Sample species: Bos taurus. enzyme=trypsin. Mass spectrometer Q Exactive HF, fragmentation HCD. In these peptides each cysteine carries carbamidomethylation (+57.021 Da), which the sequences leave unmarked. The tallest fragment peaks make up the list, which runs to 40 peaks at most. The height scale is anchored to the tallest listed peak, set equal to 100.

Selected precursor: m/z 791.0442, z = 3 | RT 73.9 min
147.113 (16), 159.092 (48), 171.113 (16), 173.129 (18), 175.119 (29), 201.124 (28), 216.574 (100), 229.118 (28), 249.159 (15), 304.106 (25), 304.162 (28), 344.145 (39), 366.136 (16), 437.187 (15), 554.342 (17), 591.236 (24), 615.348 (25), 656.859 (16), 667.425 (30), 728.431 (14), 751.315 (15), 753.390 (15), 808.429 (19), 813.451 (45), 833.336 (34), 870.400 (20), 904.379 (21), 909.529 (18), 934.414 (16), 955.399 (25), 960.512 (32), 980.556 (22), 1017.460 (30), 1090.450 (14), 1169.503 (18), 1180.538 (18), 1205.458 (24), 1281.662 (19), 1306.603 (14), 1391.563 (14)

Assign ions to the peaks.
159.092 (immonium W), 833.336 (y7), 667.425 (b7), 175.119 (y1), 304.162 (y2), 591.236 (y5), 980.556 (b11), 904.379 (y8), 1281.662 (b13), 909.529 (b10), 554.342 (b6), 1090.450 (y9), 1391.563 (y11)

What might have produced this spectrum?
RGGGLLIGGQAWDWANQGDDER (high, 99%)
Further peaks fit a co-eluting peptide: YLCSVTMLPLTER (2+), giving 437.187 (b3), 615.348 (y5), 728.431 (y6), 960.512 (y8)